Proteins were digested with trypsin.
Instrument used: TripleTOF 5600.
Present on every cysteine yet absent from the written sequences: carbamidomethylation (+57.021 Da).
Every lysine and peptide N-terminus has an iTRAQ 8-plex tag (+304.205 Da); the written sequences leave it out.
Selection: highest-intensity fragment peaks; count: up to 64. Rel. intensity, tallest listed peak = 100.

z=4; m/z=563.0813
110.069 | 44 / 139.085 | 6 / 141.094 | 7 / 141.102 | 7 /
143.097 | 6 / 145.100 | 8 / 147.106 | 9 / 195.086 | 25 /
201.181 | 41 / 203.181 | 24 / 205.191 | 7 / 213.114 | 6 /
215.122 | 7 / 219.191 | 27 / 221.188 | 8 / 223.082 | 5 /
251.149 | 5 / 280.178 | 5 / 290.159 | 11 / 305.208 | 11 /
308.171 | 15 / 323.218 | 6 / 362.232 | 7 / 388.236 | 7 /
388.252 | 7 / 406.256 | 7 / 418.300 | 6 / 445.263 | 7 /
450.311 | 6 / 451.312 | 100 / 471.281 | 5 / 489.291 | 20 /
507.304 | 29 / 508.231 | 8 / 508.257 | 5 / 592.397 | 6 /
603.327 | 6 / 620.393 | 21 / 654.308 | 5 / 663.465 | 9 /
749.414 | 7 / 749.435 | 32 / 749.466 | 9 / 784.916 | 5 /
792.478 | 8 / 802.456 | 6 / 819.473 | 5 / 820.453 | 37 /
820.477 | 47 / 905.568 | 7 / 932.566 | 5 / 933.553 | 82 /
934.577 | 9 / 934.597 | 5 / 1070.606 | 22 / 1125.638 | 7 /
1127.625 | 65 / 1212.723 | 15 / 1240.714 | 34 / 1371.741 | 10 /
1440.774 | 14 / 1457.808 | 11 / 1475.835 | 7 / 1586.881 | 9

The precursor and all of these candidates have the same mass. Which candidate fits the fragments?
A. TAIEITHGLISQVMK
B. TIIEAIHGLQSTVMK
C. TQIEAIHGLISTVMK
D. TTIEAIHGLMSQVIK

Option D: TTIEAIHGLMSQVIK.

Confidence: 99%
Explained peaks: 451.312 [y1], 933.553 [b6], 1127.625 [b8], 820.477 [b5], 110.069 [imm. H], 1240.714 [b9], 749.435 [b4], 507.304 [b2], 195.086 [int(HG)], 1070.606 [b7], 620.393 [b3], 489.291 [b2-H2O], 308.171 [int(IHG)], 1212.723 [a9], 1440.774 [b11-H2O], 305.208 [cleaved tag], 1371.741 [b10], 1586.881 [b12], 663.465 [y3], 406.256 [b1], 802.456 [b5-H2O], 592.397 [a3], 251.149 [int(IH)], 784.916 [b12-H2O 2+]